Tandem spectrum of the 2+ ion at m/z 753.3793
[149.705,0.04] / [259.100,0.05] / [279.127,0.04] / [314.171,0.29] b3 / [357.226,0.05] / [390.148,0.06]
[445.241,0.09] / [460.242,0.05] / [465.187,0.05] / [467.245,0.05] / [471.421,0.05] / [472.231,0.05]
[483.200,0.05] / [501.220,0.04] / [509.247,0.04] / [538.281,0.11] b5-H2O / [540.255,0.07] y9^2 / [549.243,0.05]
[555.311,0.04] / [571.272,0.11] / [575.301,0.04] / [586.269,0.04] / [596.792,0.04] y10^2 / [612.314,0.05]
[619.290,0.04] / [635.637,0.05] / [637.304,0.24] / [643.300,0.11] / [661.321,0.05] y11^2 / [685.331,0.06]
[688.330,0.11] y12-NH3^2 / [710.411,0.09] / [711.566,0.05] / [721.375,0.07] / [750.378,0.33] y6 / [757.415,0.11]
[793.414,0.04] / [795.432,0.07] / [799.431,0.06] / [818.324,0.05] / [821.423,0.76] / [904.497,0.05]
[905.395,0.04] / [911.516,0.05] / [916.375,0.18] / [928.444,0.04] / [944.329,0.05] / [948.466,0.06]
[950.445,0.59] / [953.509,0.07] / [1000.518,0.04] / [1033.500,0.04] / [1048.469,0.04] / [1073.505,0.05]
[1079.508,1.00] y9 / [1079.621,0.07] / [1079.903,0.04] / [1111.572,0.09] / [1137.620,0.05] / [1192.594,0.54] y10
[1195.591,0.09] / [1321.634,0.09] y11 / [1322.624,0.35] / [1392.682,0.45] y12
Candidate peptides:
#1 IAEIEAEM(ox)ARTQK - 85%
Modifications: oxidation on M8 | Monoisotopic mass: 1504.7555 Da | Precursor mass error: -7.6 ppm | Bonds covered: 5 of 12 | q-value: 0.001 | From protein: Developmentally-regulated GTP-binding protein 1 (DRG1, Q9Y295) | Protein positions: 8-20 | Protein's organism: Homo sapiens

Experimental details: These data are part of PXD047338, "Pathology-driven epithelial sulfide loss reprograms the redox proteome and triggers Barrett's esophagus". The specimen is from Homo sapiens. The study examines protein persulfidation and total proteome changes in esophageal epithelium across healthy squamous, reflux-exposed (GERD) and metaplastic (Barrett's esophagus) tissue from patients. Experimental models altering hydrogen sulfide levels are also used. The sample: material: esophageal biopsy. Cleaved with trypsin. What were the spectra measured on? timsTOF Pro 2.